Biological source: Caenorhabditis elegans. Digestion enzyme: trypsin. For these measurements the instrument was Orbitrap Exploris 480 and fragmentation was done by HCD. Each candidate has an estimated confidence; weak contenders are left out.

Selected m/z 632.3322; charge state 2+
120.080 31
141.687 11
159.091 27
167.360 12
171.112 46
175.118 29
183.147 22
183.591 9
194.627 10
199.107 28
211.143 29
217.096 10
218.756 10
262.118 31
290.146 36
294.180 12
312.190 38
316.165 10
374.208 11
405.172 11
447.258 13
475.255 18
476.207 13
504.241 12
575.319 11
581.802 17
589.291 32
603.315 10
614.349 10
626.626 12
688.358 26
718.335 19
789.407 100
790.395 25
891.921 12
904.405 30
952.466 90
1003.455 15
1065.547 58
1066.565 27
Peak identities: 175.118 y1 +R, 290.146 y2 +D, 405.172 y3 +D, 476.207 y4 +A, 589.291 y5 +L, 688.358 y6 +V, 789.407 y7 +T, 952.466 y8 +Y, 1065.547 y9 +L, 581.802 y10++ +P, 199.107 b2 +TP, 312.190 b3 +L, 475.255 b4 +Y, 294.180 b3-H2O, 171.112 a2, 447.258 a4, 183.147 internal PL-CO, 211.143 internal PL, 374.208 internal PLY
Peptide: TPLYTVLADDR (firm, 99%)
PTMs: none | Calculated mass: 1262.6507 Da | Error: -0.6 ppm | Cleavages seen: 10 of 10 | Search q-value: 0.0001 | Protein's organism: Caenorhabditis elegans | Observed mass: 1262.650 Da | Order not fixed by the main ion series: none